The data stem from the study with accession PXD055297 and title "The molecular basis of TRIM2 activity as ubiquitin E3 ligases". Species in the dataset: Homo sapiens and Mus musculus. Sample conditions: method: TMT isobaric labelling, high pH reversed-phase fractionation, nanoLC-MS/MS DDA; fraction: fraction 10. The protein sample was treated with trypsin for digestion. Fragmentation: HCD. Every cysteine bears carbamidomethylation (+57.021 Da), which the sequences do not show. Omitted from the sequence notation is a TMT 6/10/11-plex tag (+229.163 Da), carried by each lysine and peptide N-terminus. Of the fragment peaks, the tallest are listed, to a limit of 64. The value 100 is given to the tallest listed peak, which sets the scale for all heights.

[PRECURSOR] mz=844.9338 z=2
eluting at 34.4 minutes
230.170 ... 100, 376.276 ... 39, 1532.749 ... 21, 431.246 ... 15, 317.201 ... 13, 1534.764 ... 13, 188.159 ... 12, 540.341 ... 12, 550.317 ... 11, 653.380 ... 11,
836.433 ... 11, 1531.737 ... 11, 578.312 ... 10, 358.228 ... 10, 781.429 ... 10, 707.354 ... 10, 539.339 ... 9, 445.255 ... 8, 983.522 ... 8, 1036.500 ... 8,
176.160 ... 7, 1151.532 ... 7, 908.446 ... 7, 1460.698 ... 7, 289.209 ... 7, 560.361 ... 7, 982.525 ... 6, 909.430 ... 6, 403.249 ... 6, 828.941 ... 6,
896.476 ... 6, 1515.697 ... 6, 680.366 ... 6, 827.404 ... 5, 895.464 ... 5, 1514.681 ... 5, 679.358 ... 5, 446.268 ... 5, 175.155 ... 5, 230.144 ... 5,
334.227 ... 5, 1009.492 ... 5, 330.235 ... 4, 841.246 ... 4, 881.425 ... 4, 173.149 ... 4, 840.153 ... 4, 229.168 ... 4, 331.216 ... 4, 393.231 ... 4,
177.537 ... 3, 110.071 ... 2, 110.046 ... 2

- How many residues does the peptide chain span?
  It has 10 residues.

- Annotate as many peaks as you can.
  [(376.276, "y1"), (539.339, "y2"), (653.380, "y3"), (781.429, "y4"), (982.525, "y6"), (317.201, "b1"), (431.246, "b2"), (578.312, "b3"), (707.354, "b4"), (908.446, "b6"), (1036.500, "b7"), (289.209, "a1"), (403.249, "a2"), (550.317, "a3"), (679.358, "a4"), (836.433, "precursor-NH3^2"), (230.170, "cleaved tag")]

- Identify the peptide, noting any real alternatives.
  SNFESNQNYK - 99%